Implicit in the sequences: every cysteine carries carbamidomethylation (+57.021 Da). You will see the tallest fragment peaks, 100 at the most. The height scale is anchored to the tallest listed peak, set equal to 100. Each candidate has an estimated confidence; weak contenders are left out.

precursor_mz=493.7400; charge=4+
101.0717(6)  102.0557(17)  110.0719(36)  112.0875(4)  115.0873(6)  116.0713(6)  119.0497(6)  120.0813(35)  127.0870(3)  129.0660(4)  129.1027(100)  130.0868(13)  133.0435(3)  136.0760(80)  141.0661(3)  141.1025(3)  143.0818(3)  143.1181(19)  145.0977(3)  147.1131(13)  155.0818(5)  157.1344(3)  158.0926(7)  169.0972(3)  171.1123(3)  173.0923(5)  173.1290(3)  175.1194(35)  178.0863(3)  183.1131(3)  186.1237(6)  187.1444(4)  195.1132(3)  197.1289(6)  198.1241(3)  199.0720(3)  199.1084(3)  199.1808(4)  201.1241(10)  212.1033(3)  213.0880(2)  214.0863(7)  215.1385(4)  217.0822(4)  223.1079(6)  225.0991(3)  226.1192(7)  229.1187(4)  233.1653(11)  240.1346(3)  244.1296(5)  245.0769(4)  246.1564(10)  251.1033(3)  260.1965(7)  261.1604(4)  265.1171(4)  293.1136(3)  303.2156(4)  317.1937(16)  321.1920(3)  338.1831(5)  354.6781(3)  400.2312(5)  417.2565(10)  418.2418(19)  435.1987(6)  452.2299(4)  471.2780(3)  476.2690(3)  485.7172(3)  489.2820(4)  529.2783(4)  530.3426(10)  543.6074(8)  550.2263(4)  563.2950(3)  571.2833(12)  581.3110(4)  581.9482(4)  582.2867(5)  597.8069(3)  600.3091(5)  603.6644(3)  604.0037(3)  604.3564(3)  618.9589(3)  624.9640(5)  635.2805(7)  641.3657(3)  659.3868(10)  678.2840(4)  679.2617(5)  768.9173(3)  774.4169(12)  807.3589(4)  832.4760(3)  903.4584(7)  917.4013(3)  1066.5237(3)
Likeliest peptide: VEDYRN[Deamidated]KYEDEINKR
Conf.: confident, 98%
Modifications: deamidation on N6
Calculated mass: 1970.9334 Da
Precursor mass error: -1.3 ppm
Share of listed intensity explained: 34%
Bonds covered: 12 of 14
Neutral mass: 1970.931 Da
Peaks accounted for: {"y1": 175.1194, "y2": 303.2156, "y3": 417.2565, "y4": 530.3426, "y5": 659.3868, "y6": 774.4169, "y7": 903.4584, "y7^2": 452.2299, "y8": 1066.5237, "y9^2": 597.8069, "y12^3": 543.6074, "y13^3": 581.9482, "y14^3": 624.9640, "b2": 229.1187, "y1-NH3": 158.0926, "y3-NH3": 400.2312, "y5-H2O": 641.3657, "y5-H2O^2": 321.1920, "a2": 201.1241, "internal DYR": 435.1987, "internal DYRN[Deamidated]": 550.2263, "internal YRN[Deamidated]K": 563.2950, "immonium E": 102.0557, "immonium R-NH3": 112.0875, "immonium Y": 136.0760, "y13^3 isotope": 582.2867}

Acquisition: The sample was taken from Homo sapiens. Sample details: material: peripheral blood mononuclear cells; treatment: inflammatory stimulation plus dexamethasone; extract: cytoplasmic proteins. The data were collected using HCD fragmentation.